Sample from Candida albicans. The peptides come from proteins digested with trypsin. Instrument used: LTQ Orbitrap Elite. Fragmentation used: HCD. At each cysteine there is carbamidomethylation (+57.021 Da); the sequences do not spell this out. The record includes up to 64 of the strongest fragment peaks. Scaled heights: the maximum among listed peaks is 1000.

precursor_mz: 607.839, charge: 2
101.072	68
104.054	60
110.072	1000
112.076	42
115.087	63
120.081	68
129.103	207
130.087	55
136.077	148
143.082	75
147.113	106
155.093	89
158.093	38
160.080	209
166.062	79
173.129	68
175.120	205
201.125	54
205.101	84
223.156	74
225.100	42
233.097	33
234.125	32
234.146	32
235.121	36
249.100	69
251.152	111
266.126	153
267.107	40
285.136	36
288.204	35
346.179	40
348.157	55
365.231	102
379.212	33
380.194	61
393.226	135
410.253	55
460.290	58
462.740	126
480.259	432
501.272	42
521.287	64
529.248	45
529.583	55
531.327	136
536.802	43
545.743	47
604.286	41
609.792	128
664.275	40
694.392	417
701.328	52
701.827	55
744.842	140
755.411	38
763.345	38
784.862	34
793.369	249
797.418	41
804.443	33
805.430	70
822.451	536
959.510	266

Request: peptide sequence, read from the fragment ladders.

At charge 2+, a precursor m/z of 607.839 gives a neutral mass of 1213.663 Da.

y series, read from the C-terminus, starting from water plus a proton (19.018):
y1 175.120: +156.102 = R
y2 288.204: +113.084 = L/I
y4 460.290: +172.086 = a gap (could be A + T, in either order)
y5 531.327: +71.037 = A
y6 694.392: +163.065 = Y
y7 822.451: +128.059 = Q
y8 959.510: +137.059 = H
Spacing between the final y ion and MH+: 255.16 = a gap (could be R + V, in either order)

The b series is read from the N-terminus and starts from a proton (1.007):
b2 143.082: +142.075 = maybe A + A
b4 393.226: +250.144 = a gap (could be H + L/I, in either order)
b5 521.287: +128.061 = Q

b 143.082 plus y 959.510 differs from the neutral mass plus two protons by 113.09 = L/I

Putting the steps together: (142.075 Da)LHQYA(172.086 Da)LR. This is not a full sequence. Read L as L or I.

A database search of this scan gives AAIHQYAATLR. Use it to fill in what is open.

142.075: AA, 142.074 by calculation
172.086: AT, 172.085 by calculation
Total: 1213.657 Da calculated, 1213.663 Da from the precursor.

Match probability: 0.99
Fragment matches: 101.072 imm(Q); 110.072 imm(H); 115.087 a2; 136.077 imm(Y); 143.082 b2; 158.093 y1-17; 175.120 y1; 223.156 IH-28 internal; 251.152 IH internal; 266.126 HQ internal; 288.204 y2; 365.231 a4; 379.212 IHQ internal; 393.226 b4; 460.290 y4; 480.259 y8(2+); 521.287 b5; 531.327 y5; 536.802 y9(2+); 694.392 y6; 804.443 y7-18; 805.430 y7-17; 822.451 y7; 959.510 y8